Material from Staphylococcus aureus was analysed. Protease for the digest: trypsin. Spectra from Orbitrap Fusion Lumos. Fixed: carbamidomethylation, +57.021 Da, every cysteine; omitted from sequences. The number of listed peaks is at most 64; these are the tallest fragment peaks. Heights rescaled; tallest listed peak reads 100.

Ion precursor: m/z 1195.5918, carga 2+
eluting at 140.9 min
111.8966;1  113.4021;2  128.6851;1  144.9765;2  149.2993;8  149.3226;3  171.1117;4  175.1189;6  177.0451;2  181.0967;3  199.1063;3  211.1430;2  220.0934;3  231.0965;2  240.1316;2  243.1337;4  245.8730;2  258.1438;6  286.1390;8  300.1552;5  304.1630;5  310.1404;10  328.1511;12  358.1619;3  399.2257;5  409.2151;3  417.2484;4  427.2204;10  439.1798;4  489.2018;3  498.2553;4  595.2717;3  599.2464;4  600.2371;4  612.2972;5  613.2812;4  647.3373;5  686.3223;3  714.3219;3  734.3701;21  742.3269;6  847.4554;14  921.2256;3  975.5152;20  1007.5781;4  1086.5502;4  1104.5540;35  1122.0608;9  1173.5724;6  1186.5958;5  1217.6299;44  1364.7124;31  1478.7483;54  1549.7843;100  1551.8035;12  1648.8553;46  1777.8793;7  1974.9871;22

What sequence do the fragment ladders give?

The uncharged mass of the precursor at m/z 1195.5918 (2+) is 2389.169 Da.

y ions: C-terminus first, starting mass water plus a proton (19.018):
y1 175.1189: +156.1011 = R
y2 304.1630: +129.0441 = E
y3 417.2484: +113.0854 = L/I
y5 647.3373: +230.0889 = maybe E + T, or M + V; order not shown
y6 734.3701: +87.0328 = S
y7 847.4554: +113.0853 = L/I
y8 975.5152: +128.0598 = Q
y9 1104.5540: +129.0388 = E
y10 1217.6299: +113.0759 = L/I
y11 1364.7124: +147.0825 = F
y12 1478.7483: +114.0359 = N
y13 1549.7843: +71.0360 = A
y14 1648.8553: +99.0710 = V
y15 1777.8793: +129.0240 = E
From: last y ion; to: whole peptide (MH+); difference: 612.30 = an unread stretch

b series, reading in from the N-terminus, initial value a proton (1.007):
b ion 286.1390: +285.1317 = maybe E + R, or V + W; order not shown
b ion 613.2812: +327.1422 = an unread stretch
b ion 742.3269: +129.0457 = E

The steps fix <285.1317><327.1422>EVANFLEQLS<230.0889>LER, where a mass stands for residues that they leave open. Each L may be isoleucine.

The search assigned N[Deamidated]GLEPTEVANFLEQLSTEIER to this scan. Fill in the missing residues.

- N[Deamidated]GL: calculated 285.132, observed 285.1317
- EPT: calculated 327.143, observed 327.1422
- TE: calculated 230.090, observed 230.0889
Total: 2389.165 Da calculated, 2389.169 Da from the precursor.

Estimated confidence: almost certain
Matched peaks: GL internal = 171.1117; y1+ = 175.1189; PT-H2O internal = 181.0967; PT internal = 199.1063; TE internal = 231.0965; LE internal = 243.1337; a3+ = 258.1438; b3+ = 286.1390; GLE internal = 300.1552; y2+ = 304.1630; EPT-H2O internal = 310.1404; EPT internal = 328.1511; y3+ = 417.2484; PTEV internal = 427.2204; PTEVA internal = 498.2553; b6-H2O+ = 595.2717; PTEVAN internal = 612.2972; b6+ = 613.2812; y5+ = 647.3373; y6+ = 734.3701; b7+ = 742.3269; y7+ = 847.4554; y8+ = 975.5152; y9-H2O+ = 1086.5502; y9+ = 1104.5540; precursor-H2O++ = 1186.5958; y10+ = 1217.6299; y11+ = 1364.7124; y12+ = 1478.7483; y13+ = 1549.7843; y14+ = 1648.8553; y15+ = 1777.8793